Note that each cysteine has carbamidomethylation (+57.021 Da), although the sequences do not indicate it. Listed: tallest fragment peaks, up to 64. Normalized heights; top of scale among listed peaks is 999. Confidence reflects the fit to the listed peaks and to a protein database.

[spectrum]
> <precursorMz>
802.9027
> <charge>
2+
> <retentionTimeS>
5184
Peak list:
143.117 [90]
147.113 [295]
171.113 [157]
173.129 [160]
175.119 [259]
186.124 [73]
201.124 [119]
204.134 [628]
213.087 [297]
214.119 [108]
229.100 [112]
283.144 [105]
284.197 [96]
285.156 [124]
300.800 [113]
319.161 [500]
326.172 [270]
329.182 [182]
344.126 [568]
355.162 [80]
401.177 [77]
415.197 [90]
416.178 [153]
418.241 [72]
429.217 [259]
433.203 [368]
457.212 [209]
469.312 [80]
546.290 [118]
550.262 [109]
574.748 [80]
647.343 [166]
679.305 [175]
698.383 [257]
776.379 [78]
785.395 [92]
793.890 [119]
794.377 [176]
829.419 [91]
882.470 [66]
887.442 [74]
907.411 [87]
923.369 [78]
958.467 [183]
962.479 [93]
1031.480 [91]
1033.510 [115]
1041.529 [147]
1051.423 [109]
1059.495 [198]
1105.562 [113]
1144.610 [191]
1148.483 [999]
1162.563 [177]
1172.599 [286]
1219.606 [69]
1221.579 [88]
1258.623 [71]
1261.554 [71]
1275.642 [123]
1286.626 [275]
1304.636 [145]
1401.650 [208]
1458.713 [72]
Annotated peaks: {"y1": 147.113, "y2-H2O": 186.124, "y2": 204.134, "y3": 319.161, "int(TIN)": 329.182, "b3": 401.177, "y4-NH3": 416.178, "y4": 433.203, "y5": 546.290, "y6": 647.343, "b6": 698.383, "y7": 776.379, "precursor-H2O²⁺": 793.890, "precursor-NH3²⁺": 794.377, "b7": 829.419, "y8": 907.411, "b8": 958.467, "b10": 1172.599, "b11": 1286.626, "b12": 1401.650}
Plausible peptides:
1. RDEIAIMETINN[Deamidated]GK: very strong, 99%
Modifications: deamidation on N12
Intensity explained: 38%
Bonds covered: 9 of 13
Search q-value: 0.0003
Protein match: 4-trimethylaminobutyraldehyde dehydrogenase (Aldh9a1, Q9JLJ3)
Location: 88-101
Protein's organism: Rattus norvegicus

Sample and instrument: Organism(s): Rattus norvegicus. Experimental condition: strain: Sprague-Dawley; material: liver; treatment: none (standard diet alone); dose: 0 mg/kg body weight; medium: standard diet; time: 12 weeks. For digestion, trypsin was used. The spectra come from Q Exactive, and fragmentation was by HCD.